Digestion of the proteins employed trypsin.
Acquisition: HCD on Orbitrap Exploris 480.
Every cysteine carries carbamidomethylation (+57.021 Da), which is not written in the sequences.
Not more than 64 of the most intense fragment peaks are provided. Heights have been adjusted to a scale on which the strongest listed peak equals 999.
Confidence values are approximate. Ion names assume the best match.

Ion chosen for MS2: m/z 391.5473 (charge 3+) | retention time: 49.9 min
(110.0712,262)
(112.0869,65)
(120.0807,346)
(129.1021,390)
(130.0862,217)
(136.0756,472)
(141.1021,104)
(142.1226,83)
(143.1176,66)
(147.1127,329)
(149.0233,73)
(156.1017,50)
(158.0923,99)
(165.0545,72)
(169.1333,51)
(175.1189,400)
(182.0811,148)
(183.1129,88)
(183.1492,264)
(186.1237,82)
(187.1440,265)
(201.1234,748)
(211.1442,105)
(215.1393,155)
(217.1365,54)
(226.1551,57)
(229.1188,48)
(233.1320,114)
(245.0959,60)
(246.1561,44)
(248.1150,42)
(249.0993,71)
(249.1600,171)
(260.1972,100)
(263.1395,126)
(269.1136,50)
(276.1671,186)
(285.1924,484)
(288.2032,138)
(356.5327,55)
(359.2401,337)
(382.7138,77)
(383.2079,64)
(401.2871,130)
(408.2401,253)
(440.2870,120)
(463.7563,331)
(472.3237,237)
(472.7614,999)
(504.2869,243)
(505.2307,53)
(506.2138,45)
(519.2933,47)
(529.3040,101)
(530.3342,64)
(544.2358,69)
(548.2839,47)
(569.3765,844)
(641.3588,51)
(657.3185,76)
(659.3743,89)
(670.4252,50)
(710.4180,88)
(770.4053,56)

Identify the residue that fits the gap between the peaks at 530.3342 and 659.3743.
A residue mass of 129.0426, that of glutamate (E), matches the observed gap of 129.0401.

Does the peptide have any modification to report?
No, none to report.

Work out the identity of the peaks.
175.12 y1 +R | 288.20 y2 +L | 401.29 y3 +L | 530.33 y4 +E | 659.37 y5 +E | 408.24 y6²⁺ +R | 472.76 y7²⁺ +E | 529.30 y8²⁺ +L | 229.12 b2 +DL | 158.09 y1-NH3 | 641.36 y5-H2O | 463.76 y7-H2O²⁺ | 201.12 a2 | 544.24 EREE internal | 112.09 Imm-R-NH3

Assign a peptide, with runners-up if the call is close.
  DLEREELLR 99%

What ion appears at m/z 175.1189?
The ion y1 accounts for m/z 175.1189: the last residue (R), charge 1+.

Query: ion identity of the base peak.
What appears at m/z 472.7614 is y7²⁺, namely the last 7 residues (EREELLR), charge 2+.

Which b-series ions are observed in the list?
b2.